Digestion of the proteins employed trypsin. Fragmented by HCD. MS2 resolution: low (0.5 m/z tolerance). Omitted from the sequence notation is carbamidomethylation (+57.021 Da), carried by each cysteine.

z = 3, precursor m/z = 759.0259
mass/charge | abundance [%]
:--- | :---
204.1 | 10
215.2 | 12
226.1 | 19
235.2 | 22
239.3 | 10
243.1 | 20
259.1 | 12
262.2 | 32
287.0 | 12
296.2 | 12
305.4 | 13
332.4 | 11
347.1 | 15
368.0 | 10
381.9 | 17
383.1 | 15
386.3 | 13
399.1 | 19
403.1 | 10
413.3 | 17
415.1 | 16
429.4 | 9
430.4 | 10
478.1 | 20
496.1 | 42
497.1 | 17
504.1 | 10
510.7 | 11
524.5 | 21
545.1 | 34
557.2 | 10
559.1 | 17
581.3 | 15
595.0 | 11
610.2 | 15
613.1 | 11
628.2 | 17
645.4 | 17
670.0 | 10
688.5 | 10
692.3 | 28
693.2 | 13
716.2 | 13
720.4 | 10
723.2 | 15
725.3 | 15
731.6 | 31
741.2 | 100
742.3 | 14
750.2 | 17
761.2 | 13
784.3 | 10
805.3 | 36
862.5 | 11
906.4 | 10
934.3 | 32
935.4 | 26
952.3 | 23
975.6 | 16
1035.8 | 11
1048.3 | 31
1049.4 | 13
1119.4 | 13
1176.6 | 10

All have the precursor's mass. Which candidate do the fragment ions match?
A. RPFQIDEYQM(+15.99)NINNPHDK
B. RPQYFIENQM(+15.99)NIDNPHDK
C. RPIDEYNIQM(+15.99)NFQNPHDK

The peptide is RPQYFIENQM(+15.99)NIDNPHDK (B).

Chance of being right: 0.99
Fragment annotation: 226.1 a2, 262.2 y2, 381.9 b3 or y3-NH3, 399.1 y3, 403.1 b6++, 478.1 y4-H2O, 496.1 y4, 497.1 y4 isotope, 545.1 b4, 610.2 y5, 692.3 b5, 693.2 b5 isotope, 725.3 y6, 805.3 b6, 934.3 b7, 952.3 y8, 1048.3 b8, 1049.4 b8 isotope, 1176.6 b9